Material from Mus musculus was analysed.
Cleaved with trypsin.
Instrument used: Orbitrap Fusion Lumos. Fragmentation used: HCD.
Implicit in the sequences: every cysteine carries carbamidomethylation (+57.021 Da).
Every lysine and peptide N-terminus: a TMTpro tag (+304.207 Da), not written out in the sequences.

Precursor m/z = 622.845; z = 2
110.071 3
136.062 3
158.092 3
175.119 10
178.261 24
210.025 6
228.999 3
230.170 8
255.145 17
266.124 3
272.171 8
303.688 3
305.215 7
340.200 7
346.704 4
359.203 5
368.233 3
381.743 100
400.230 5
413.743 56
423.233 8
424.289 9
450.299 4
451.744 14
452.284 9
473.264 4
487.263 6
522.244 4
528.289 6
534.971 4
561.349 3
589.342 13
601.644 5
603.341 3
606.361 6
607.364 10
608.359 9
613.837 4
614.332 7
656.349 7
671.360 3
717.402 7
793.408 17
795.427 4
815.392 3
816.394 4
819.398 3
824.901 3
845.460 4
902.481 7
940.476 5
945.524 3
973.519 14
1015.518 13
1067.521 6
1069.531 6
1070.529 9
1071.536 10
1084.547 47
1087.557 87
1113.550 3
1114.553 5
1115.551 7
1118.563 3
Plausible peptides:
1) FHQQGAPR (prob. 0.99)
PTMs: only the fixed ones; Formula: C49[13C]7H86N16[15N]2O14; Bonds covered: 7 of 7; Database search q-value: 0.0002; Precursor neutral mass: 1243.675 Da
Fragment ions:
immonium H 110.071
y1-NH3 158.092
y1 175.119
y2-NH3 255.145
y2 272.171
intact tag 305.215
y4 400.230
b4++ 423.233
a1 424.289
b5++ 451.744
b1 452.284
b6++ 487.263
y5 528.289
a2 561.349
b2 589.342
parent-H2O++ 613.837
parent-NH3++ 614.332
y6 656.349
b3 717.402
y7 793.408
b4 845.460
b5 902.481
a6 945.524
b6 973.519